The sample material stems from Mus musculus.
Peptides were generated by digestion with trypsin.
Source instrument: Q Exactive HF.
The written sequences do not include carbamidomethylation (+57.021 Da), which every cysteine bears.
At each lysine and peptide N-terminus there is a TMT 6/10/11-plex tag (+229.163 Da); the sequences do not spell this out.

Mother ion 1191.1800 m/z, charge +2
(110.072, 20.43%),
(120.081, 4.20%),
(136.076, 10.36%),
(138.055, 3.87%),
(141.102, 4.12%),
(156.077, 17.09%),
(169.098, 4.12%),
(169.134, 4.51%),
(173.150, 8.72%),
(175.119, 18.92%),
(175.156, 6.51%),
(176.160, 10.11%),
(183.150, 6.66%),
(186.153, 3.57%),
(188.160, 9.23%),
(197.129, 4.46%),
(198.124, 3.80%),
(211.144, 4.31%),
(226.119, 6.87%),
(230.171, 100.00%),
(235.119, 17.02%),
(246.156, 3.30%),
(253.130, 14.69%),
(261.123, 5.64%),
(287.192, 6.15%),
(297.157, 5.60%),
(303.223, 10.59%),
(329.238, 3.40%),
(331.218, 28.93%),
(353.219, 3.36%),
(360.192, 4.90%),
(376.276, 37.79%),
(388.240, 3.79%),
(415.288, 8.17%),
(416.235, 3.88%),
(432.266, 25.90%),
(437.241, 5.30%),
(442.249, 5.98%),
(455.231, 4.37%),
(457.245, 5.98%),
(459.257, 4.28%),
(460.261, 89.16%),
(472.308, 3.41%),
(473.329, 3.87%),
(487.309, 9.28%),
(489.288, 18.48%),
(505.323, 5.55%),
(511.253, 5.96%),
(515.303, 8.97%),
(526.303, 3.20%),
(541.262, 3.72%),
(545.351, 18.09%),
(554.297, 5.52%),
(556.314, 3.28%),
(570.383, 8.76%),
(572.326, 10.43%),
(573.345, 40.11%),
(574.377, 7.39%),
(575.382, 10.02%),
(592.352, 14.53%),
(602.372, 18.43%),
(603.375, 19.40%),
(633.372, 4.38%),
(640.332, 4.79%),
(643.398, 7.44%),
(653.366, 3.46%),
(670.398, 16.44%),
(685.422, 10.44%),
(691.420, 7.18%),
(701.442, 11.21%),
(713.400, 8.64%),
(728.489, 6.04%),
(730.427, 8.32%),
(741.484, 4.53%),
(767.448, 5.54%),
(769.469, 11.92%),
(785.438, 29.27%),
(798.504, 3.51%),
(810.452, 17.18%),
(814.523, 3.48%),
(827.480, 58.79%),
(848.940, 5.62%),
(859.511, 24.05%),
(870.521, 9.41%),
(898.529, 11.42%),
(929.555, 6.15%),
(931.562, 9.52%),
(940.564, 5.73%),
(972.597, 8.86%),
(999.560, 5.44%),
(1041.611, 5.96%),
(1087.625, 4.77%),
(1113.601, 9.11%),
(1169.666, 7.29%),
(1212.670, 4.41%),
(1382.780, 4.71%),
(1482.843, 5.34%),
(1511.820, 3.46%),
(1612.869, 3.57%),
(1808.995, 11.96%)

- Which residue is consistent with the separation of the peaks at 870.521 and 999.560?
  Subtraction gives 129.039, which matches the residue mass of glutamate (E) (129.043).

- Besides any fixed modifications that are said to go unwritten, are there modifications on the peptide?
  The answer is no.

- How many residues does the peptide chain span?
  A total of 19 residues.

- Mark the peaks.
  175.119 -> y1; 633.372 -> y5; 730.427 -> y6; 827.480 -> y7; 940.564 -> y8; 1041.611 -> y9; 1169.666 -> y10; 1382.780 -> y12; 1511.820 -> y13; 1612.869 -> y14; 1808.995 -> y16; 331.218 -> b1; 460.261 -> b2; 573.345 -> b3; 670.398 -> b4; 769.469 -> b5; 870.521 -> b6; 999.560 -> b7; 1113.601 -> b8; 1212.670 -> b9; 713.400 -> y6-NH3; 810.452 -> y7-NH3; 442.249 -> b2-H2O; 303.223 -> a1; 432.266 -> a2; 545.351 -> a3; 360.192 -> int PYV; 455.231 -> int PPPY; 457.245 -> int PPYV; 541.262 -> int PVTEN; 554.297 -> int PPPYV; 556.314 -> int PPYVV; 640.332 -> int PVTENV; 653.366 -> int PPPYVV; 136.076 -> Y immonium; 230.171 -> cleaved tag

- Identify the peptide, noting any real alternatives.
  TELPVTENVQTIPPPYVVR
Confidence in the match: 0.90

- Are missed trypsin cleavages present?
  Missed cleavages: none.